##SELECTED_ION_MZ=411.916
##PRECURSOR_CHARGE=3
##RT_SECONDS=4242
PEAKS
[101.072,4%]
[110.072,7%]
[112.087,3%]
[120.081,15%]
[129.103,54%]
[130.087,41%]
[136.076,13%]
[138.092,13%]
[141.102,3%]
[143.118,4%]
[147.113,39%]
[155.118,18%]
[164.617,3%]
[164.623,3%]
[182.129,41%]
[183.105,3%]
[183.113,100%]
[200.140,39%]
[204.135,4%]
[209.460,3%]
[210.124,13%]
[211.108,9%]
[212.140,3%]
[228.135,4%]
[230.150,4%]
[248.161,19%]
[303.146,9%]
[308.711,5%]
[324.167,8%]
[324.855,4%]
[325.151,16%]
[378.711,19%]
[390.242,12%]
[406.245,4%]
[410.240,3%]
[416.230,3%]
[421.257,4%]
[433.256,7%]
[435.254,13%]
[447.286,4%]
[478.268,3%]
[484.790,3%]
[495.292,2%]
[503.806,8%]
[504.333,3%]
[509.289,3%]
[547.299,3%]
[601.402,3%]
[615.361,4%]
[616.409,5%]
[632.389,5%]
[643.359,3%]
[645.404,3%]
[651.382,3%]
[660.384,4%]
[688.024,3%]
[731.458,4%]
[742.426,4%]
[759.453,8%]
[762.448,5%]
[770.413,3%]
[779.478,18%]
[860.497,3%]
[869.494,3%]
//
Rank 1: QVNIYRLVTK (99%)
Modifications: none; Calculated monoisotopic mass: 1232.7241 Da; Share of listed intensity explained: 55%; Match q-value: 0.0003; Neutral mass: 1232.726 Da
Peak assignments: y1-H2O at 129.10, y1-NH3 at 130.09, a2 at 200.14, y1 at 147.11, b6-H2O++ at 378.71, y2 at 248.16, y6 at 779.48, b3-NH3 at 325.15, b7-H2O++ at 435.25, imm Y at 136.08, b2-H2O at 210.12, y6++ at 390.24, b2-NH3 at 211.11, b3-H2O at 324.17, y8++ at 503.81, int. IYR at 433.26, y5 at 616.41, y5++ at 308.71, y6-NH3 at 762.45, a1 at 101.07, b2 at 228.14, y2-H2O at 230.15, b7-H2O at 869.49, b8-H2O++ at 484.79, int. NIYR at 547.30, imm R-NH3 at 112.09, y8-NH3++ at 495.29

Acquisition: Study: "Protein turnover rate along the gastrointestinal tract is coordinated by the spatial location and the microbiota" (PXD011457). Sample from Mus musculus. Sample conditions: fraction: SAX fraction pH 11. Digestion of the proteins employed trypsin. Fragmentation mode: HCD.